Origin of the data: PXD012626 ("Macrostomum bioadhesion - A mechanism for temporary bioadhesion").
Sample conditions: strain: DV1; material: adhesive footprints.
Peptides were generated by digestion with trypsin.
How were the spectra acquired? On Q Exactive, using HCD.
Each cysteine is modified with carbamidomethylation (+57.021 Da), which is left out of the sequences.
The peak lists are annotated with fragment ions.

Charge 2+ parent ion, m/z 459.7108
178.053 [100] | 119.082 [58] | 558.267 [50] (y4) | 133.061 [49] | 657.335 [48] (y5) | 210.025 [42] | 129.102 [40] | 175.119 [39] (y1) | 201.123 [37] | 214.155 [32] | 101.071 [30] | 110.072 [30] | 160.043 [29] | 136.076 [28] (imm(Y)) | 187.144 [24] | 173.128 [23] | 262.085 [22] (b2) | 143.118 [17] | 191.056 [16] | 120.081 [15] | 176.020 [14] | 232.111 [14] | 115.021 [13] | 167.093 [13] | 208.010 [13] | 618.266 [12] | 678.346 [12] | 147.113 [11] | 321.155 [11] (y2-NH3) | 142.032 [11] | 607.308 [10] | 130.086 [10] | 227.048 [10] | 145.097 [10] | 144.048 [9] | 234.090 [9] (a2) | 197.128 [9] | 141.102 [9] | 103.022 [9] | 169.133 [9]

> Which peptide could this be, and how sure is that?
TCVGYYR
ID confidence: strong, 95%